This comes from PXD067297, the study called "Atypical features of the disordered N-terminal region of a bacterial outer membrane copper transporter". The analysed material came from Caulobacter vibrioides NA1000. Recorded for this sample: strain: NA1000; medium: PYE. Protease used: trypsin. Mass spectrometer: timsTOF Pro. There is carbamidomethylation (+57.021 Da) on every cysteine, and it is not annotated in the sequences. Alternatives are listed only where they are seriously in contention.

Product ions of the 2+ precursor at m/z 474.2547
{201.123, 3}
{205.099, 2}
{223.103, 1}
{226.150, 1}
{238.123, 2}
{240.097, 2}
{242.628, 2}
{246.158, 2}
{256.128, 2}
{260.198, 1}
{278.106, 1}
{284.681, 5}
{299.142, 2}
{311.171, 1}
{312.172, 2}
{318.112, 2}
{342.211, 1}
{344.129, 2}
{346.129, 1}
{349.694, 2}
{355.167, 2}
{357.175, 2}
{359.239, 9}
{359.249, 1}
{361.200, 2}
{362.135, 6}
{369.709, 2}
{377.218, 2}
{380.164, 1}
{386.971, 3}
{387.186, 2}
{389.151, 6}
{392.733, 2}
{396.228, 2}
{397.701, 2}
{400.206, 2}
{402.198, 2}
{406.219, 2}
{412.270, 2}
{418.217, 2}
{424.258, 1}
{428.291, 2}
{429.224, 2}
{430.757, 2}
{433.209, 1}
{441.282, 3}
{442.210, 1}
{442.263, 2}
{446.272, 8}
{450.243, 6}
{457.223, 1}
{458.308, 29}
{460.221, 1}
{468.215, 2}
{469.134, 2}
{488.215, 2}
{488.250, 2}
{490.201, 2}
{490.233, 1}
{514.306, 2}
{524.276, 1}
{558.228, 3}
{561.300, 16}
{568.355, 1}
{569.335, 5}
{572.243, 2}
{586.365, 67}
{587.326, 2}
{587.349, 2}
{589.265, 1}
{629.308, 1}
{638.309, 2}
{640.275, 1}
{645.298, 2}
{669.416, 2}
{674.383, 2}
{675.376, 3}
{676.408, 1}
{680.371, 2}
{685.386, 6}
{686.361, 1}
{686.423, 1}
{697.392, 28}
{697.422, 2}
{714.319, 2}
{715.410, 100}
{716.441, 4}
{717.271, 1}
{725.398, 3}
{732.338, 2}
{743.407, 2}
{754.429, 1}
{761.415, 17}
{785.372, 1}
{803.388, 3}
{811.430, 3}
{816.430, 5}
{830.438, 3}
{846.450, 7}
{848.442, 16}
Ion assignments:
m/z 246.16: y2
m/z 359.24: y3
m/z 458.31: y4
m/z 586.37: y5
m/z 715.41: y6
m/z 846.45: y7
m/z 362.14: b3
m/z 490.20: b4
m/z 589.27: b5
m/z 342.21: y3-NH3
m/z 441.28: y4-NH3
m/z 569.34: y5-NH3
m/z 697.39: y6-H2O
m/z 349.69: y6-NH3++
m/z 344.13: b3-H2O
m/z 572.24: b5-NH3
m/z 205.10: a2
m/z 357.18: internal-EQV
m/z 389.15: internal-MEQ
m/z 488.22: internal-MEQV
Best candidate: TMEQVLAR (near certain)
Chemical formula: C39H70N12O13S; Theoretical neutral mass: 946.4906 Da; Error: +4.5 ppm; Intensity explained: 56%; Backbone bonds with an ion: 6 of 7; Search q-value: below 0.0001; Order taken from the database: A7-R8
Further peaks fit a co-eluting peptide: VSSLDASLR/2 at m/z 474.26, with y4 446.27, y5 561.30, y6 674.38, y7 761.42, y8 848.44